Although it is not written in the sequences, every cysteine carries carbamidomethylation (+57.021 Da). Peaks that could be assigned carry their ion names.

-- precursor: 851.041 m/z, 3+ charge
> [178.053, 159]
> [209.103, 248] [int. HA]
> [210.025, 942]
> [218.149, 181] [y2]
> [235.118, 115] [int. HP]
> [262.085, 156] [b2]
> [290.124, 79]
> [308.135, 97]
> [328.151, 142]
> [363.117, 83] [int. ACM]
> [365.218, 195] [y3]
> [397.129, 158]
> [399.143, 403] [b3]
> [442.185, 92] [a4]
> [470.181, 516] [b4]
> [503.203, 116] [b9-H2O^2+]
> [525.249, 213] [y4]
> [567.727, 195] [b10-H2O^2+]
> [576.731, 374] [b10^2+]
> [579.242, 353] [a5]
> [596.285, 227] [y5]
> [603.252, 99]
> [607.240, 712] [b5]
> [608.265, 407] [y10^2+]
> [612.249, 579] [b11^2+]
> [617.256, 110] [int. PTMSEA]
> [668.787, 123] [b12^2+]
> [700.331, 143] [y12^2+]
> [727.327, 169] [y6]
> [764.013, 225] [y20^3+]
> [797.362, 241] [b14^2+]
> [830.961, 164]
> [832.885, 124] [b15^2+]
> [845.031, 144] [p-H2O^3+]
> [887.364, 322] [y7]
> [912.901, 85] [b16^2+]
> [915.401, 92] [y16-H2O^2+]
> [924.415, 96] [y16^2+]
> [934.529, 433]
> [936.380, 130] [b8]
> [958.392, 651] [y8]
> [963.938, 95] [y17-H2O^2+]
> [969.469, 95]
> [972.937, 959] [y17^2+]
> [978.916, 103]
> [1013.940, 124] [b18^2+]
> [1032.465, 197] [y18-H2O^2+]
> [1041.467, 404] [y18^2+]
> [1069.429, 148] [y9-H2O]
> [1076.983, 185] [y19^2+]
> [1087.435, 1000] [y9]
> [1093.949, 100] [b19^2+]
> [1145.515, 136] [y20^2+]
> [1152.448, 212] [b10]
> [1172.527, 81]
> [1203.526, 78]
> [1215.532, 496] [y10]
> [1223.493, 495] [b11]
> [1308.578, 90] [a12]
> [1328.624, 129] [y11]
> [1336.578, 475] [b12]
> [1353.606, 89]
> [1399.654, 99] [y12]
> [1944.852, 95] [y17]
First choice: TCHAHPTMSEALKEACMACFAK
P(correct): 0.99
Mods: only the fixed ones | Elemental formula: C105H167N31O33S5 | Intensity explained: 83% | Backbone bonds with an ion: 17 of 21 | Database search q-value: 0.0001 | Precursor neutral mass: 2550.101 Da

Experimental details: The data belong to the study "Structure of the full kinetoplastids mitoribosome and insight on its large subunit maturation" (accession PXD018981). The study's record names Leishmania tarentolae and Trypanosoma cruzi cruzi. The proteins underwent trypsin digestion. The instrument in this experiment was Q Exactive.